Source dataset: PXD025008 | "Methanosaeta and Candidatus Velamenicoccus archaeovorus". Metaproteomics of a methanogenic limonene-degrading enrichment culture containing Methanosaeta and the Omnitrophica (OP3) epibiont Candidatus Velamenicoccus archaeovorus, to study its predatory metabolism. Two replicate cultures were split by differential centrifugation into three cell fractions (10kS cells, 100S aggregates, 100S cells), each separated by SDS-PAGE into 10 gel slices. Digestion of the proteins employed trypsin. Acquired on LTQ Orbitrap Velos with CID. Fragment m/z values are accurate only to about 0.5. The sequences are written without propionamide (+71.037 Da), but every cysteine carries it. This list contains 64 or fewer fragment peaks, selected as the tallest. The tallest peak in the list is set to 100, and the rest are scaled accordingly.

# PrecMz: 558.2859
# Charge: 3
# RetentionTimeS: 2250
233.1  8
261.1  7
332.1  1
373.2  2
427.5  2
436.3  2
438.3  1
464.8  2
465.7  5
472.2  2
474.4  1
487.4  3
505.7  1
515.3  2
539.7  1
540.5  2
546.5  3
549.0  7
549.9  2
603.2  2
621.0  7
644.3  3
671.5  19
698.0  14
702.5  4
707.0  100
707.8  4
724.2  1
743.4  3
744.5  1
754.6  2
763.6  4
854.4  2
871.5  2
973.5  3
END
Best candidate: FLATETRPYFQGSR (secure, 99%)
Modifications: none | Elemental formula: C76H113N21O22 | Monoisotopic mass: 1671.8369 Da | Precursor error: -0.6 ppm | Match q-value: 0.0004 | Residues whose order the peaks leave open: E5-R7, P8-R14
Peak labels: 707.0 = y12 2+, 671.5 = y11 2+, 698.0 = y12-H2O 2+ or b12-NH3 2+, 233.1 = a2, 261.1 = b2, 621.0 = y10 2+, 763.6 = y13 2+, 854.4 = y7